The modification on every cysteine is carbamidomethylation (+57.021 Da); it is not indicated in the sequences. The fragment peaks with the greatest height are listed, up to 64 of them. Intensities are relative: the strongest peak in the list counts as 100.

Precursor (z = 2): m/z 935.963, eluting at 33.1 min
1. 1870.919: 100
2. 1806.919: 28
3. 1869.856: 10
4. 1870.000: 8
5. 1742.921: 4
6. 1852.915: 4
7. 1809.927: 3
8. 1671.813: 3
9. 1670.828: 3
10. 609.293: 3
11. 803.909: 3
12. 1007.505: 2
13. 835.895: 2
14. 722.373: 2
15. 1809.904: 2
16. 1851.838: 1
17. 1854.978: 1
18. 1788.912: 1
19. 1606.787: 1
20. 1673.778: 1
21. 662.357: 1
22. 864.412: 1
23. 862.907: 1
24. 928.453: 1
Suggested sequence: TVM[+15.9949]ATTDKGLDISLM[+15.9949]DK
Confidence: probable, 90%
Next best: none
Chemical formula: C77H135N19O30S2; Explained intensity: 60%; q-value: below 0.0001; Protein: M13 family peptidase (D1632_14295, A0A3M7L7M8); Taxon: Chryseobacterium nematophagum; Observed mass: 1869.911 Da
Labelled peaks:
1. 1870.919: 100 precursor
2. 1806.919: 28 ?
3. 1869.856: 10 ?
4. 1870.000: 8 ?
5. 1742.921: 4 ?
6. 1852.915: 4 ?
7. 1809.927: 3 ?
8. 1671.813: 3 ?
9. 1670.828: 3 ?
10. 609.293: 3 y5
11. 803.909: 3 ?
12. 1007.505: 2 y9
13. 835.895: 2 y15(2+)
14. 722.373: 2 y6
15. 1809.904: 2 ?
16. 1851.838: 1 ?
17. 1854.978: 1 ?
18. 1788.912: 1 ?
19. 1606.787: 1 y15-CH4SO
20. 1673.778: 1 ?
21. 662.357: 1 ?
22. 864.412: 1 b8
23. 862.907: 1 b16(2+)
24. 928.453: 1 ?

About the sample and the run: The sample was obtained from Chryseobacterium nematophagum. Conditions of this sample: material: culture supernatant (secreted proteins); time: overnight culture; extract: TCA precipitation. Proteins were subjected to digestion with trypsin. Note that the instrument was timsTOF HT.